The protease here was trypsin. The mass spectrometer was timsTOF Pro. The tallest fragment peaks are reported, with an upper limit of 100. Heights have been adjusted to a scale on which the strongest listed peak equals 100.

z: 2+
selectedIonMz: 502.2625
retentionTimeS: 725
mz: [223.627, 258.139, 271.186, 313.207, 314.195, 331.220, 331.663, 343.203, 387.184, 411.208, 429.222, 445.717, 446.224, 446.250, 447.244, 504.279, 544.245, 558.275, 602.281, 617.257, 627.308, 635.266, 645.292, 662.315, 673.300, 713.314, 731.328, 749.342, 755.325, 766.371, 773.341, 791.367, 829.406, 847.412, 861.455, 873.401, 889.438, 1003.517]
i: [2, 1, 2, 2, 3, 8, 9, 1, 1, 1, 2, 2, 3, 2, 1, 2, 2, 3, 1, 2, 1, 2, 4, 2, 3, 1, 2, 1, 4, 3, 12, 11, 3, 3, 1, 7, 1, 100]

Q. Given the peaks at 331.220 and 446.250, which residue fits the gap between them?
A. Taking the difference yields 115.030, in agreement with aspartate (D), residue mass 115.027.

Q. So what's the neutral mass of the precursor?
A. From (m/z − 1.00728) × 2 we get 1002.510 Da.

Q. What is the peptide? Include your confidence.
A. LVETDDRR (secure, 99%)

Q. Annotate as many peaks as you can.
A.
313.207: y2-H2O
314.195: y2-NH3
331.220: y2
331.663: y5^2
387.184: y6-H2O^2
429.222: y3-NH3
445.717: y7^2
446.250: y3
544.245: y4-NH3
558.275: b5
645.292: y5-NH3
662.315: y5
673.300: b6
773.341: y6-H2O
791.367: y6
829.406: b7
873.401: y7-NH3
1003.517: precursor

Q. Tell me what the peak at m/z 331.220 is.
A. Peak m/z 331.220 -> y2: the last 2 residues (RR), charge 1+.

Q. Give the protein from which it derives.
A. Magnesium and cobalt efflux protein corB (CCNA_03112, A0A0H3CDZ1), residues 186 to 193.

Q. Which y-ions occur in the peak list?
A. y2, y3, y5, y6 and y7.